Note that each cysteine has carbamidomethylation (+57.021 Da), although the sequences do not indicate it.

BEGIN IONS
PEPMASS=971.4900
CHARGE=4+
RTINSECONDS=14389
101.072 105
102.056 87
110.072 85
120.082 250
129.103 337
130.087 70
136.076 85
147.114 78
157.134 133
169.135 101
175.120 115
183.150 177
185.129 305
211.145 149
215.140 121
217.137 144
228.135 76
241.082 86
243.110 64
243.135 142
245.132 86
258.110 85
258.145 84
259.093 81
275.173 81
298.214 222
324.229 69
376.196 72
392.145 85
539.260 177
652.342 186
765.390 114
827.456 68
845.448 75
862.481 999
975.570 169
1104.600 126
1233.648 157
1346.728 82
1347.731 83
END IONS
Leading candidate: TAKAEEEFNKAQTVFEDLNQELLEELPILYNSR selected as M+1
Reliability: 50%
Could also be: TAKAEEEFNKAQTVFEDLN[Deamidated]QELLEELPILYNSR (confidence 15%); TAKAEEEFN[Deamidated]KAQTVFEDLNQELLEELPILYNSR (confidence 10%); TAKAEEEFNKAQ[Deamidated]TVFEDLNQELLEELPILYNSR (confidence 5%); other (confidence 20%)
Neutral mass: 3881.931 Da (M+1 peak)
Peaks accounted for (top candidate):
y7 862.481
F immonium 120.082
y5 652.342
y4 539.260
internal-LP-CO 183.150
y8 975.570
y10 1233.648
internal-LP 211.145
internal-EL 243.135
y9 1104.600
internal-EL-CO 215.140
y1 175.120
b14-H2O(2+) 765.390
Q immonium 101.072
E immonium 102.056
internal-EE-H2O 241.082
Y immonium 136.076
internal-QE 258.110
internal-FED 392.145
y11 13C 1347.731
y11 1346.728
internal-EE 259.093
internal-LN 228.135
y7-NH3 845.448
y3 376.196
internal-LPI 324.229
internal-NQ 243.110

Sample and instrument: Source species: Homo sapiens. Sample conditions: material: peripheral blood mononuclear cells; treatment: untreated control; extract: cytoplasmic proteins; method: LC-MS/MS, Q Exactive. The proteins underwent trypsin digestion. Fragmented using HCD.